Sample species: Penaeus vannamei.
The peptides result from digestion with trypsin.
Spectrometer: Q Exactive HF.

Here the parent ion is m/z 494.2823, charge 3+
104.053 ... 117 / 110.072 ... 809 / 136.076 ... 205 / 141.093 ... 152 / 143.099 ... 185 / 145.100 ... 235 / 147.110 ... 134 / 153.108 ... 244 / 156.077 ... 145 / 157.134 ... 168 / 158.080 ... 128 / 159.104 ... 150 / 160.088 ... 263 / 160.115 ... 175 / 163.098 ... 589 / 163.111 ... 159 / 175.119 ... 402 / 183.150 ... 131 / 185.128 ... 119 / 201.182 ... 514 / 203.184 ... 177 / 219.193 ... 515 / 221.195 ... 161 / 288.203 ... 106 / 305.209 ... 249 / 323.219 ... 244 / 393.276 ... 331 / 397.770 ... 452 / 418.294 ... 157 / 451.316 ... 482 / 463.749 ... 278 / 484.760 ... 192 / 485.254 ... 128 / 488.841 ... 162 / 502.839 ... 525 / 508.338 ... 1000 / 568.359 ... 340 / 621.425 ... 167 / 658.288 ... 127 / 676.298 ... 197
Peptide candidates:
- LAEM[Oxidation]GSAIALGK[iTRAQ8plex] [more likely than not, 80%]
- something else [less likely, 20%]
Identified fragments: 104.05 = immonium M, 157.13 = a2, 185.13 = b2, 451.32 = y1, 508.34 = y2, 621.43 = y3, 658.29 = b7-H2O, 676.30 = b7